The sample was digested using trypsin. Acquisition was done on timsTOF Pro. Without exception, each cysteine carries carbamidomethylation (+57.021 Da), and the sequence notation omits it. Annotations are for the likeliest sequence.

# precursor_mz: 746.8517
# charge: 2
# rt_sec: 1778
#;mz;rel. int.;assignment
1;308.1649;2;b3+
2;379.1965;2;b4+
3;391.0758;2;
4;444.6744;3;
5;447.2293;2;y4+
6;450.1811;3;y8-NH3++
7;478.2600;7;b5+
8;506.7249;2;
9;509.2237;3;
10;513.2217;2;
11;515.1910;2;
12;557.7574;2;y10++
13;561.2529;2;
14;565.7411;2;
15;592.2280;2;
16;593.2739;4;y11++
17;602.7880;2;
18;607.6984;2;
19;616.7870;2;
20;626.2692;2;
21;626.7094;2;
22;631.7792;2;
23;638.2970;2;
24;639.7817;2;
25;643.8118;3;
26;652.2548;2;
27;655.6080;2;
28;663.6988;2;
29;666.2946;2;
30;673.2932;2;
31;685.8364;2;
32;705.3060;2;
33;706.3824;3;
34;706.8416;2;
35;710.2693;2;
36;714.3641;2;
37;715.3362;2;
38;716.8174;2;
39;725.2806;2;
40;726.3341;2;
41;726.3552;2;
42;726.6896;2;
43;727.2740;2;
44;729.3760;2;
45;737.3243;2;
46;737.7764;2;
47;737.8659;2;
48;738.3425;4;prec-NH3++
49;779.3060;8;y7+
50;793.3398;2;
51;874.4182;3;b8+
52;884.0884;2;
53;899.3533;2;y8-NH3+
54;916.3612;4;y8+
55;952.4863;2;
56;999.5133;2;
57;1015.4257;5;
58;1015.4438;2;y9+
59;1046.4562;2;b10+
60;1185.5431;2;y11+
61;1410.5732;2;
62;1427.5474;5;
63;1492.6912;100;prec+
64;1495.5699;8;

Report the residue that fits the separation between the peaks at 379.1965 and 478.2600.
For a gap of 99.0635, the match is valine (V), with residue mass 99.0684.

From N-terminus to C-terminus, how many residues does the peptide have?
It has 14 residues.

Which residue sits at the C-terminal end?
Arginine, i.e. R.

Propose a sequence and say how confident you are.
#1 (pyro)-QPVAVVHCGDGSQR | 99%